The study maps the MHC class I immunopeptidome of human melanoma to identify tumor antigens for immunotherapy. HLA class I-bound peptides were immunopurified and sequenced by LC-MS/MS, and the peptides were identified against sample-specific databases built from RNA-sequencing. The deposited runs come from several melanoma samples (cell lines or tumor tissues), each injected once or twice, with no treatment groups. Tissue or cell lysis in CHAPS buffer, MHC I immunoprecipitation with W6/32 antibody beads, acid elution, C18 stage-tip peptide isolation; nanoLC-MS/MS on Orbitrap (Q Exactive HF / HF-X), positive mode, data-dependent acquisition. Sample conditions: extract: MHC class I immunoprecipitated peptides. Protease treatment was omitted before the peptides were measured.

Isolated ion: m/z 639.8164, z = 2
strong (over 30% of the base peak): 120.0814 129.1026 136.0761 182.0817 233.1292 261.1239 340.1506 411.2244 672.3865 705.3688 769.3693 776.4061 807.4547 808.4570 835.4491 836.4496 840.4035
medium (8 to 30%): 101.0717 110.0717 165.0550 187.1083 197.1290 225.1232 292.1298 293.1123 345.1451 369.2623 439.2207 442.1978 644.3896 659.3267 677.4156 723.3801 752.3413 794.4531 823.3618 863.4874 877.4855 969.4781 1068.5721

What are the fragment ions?
182.0817 y1, 769.3693 y6, 840.4035 y7, 225.1232 b2, 340.1506 b3, 439.2207 b4, 723.3801 b7, 969.4781 b9, 292.1298 y2-H2O, 293.1123 y2-NH3, 752.3413 y6-NH3, 776.4061 y7-CH4SO, 705.3688 b7-H2O, 197.1290 a2, 411.2244 a4, 101.0717 imm(Q), 136.0761 imm(Y)

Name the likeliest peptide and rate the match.
(-17.03)-QLDVAGRVM(+15.99)QY
Estimated confidence: fairly high, 90%
Alternatives: -

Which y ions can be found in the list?
y1, y6 and y7.